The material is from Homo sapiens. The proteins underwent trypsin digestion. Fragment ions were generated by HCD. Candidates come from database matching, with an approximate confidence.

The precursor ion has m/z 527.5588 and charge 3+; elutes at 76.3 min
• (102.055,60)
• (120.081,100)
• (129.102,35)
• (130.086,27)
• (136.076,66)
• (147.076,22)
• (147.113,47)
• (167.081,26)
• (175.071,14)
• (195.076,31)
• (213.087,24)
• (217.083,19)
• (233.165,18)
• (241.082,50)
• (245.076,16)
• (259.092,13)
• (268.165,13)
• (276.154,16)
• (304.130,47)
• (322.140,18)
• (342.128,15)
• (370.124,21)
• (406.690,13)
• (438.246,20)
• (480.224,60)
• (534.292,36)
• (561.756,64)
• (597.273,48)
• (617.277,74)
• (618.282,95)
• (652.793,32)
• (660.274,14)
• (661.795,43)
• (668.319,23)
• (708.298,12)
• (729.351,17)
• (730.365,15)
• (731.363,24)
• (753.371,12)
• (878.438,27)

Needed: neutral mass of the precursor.
Take the m/z, subtract 1.00728, multiply what remains by 3, and you get 1579.655 Da.

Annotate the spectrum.
a1 102.055, imm F 120.081, y1-H2O 129.102, y1-NH3 130.086, imm Y 136.076, y2-NH3²⁺ 147.076, y1 147.113, b2-H2O 241.082, b2 259.092, b3-H2O 370.124, y6²⁺ 406.690, y7²⁺ 480.224, y8²⁺ 561.756, y9²⁺ 597.273, y10-H2O²⁺ 652.793, y10²⁺ 661.795

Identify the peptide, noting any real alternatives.
- EEEAYFERC[Carbamidomethyl]GYK - 90%

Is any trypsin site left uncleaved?
1 found, after R8.